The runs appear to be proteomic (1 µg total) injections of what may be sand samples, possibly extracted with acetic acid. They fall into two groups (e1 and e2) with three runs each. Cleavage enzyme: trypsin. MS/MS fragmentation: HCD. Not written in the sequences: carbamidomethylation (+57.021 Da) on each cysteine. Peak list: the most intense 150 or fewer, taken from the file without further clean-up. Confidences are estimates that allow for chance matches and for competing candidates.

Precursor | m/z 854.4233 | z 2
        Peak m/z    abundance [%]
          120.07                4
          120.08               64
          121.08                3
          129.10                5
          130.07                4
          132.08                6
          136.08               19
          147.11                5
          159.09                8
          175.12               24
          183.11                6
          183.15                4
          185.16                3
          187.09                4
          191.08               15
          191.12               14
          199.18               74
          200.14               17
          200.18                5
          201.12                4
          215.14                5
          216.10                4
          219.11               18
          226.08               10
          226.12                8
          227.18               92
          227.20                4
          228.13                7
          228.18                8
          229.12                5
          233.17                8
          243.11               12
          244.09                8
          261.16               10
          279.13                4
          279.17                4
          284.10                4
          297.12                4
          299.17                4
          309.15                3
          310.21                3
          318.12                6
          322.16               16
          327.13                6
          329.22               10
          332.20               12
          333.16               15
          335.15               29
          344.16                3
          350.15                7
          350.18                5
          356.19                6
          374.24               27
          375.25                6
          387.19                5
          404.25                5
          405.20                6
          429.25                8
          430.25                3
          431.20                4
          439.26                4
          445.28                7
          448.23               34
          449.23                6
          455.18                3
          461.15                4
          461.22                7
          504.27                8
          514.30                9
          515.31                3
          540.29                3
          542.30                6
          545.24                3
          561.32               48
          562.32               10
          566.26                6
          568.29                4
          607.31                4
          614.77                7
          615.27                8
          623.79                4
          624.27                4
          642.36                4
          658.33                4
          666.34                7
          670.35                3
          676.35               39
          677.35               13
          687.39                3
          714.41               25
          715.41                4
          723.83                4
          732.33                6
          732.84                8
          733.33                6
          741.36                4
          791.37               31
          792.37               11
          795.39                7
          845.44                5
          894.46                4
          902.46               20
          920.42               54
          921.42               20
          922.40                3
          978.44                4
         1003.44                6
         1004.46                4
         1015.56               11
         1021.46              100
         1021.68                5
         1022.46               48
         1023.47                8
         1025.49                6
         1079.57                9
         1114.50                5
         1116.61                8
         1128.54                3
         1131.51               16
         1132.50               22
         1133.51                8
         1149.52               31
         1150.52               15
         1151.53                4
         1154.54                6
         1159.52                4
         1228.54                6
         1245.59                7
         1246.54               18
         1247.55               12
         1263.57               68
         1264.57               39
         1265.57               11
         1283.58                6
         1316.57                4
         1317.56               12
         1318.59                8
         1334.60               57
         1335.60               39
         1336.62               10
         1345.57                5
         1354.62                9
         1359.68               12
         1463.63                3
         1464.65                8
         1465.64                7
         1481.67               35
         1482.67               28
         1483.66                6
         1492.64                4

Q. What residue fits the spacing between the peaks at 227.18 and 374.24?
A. The peaks are 147.06 apart, matching phenylalanine (F) with residue mass 147.07.

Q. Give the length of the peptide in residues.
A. Peptide length = 14 residues.

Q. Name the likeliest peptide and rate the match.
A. LLFANQTEDDILCR - 0.99

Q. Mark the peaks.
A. 120.08 imm F, 121.08 imm F M+1, 175.12 y1+, 191.12 internal FA-CO, 199.18 a2+, 200.18 a2+ M+1, 201.12 internal DI-CO, 219.11 internal FA, 227.18 b2+, 228.18 b2+ M+1, 229.12 internal DI, 233.17 internal LF-CO, 243.11 internal NQ, 261.16 internal LF, 318.12 y2-NH3+, 332.20 internal LFA, 333.16 internal FAN, 335.15 y2+, 344.16 internal NQT, 374.24 b3+, 375.25 b3+ M+1, 431.20 y3-NH3+, 445.28 b4+, 448.23 y3+, 449.23 y3+ M+1, 461.15 internal TEDD, 461.22 internal FANQ, 542.30 b5-NH3+, 561.32 y4+, 562.32 y4+ M+1, 566.26 y9-H2O++, 658.33 y5-H2O+, 670.35 b6-NH3+, 676.35 y5+, 677.35 y5+ M+1, 687.39 b6+, 732.33 y12-H2O++, 732.84 y12-H2O++ M+1, 791.37 y6+, 792.37 y6+ M+1, 920.42 y7+, 921.42 y7+ M+1, 1021.46 y8+, 1022.46 y8+ M+1, 1023.47 y8+ M+2, 1131.51 y9-H2O+, 1132.50 y9-NH3+, 1133.51 y9-NH3+ M+1, 1149.52 y9+, 1150.52 y9+ M+1, 1151.53 y9+ M+2, 1246.54 y10-NH3+, 1247.55 y10-NH3+ M+1, 1263.57 y10+, 1264.57 y10+ M+1, 1265.57 y10+ M+2, 1334.60 y11+, 1335.60 y11+ M+1, 1336.62 y11+ M+2, 1464.65 y12-NH3+, 1465.64 y12-NH3+ M+1, 1481.67 y12+, 1482.67 y12+ M+1, 1483.66 y12+ M+2
Likely also present: NIQAEEMVEFDSGIK, 2+, precursor 855.41. Ions: 147.11 y1+, 228.13 b2+, 356.19 b3+, 404.25 y4+, 666.34 y6+, 795.39 y7+, 894.46 y8+, 1025.49 y9+, 1154.54 y10+, 1283.58 y11+, 1354.62 y12+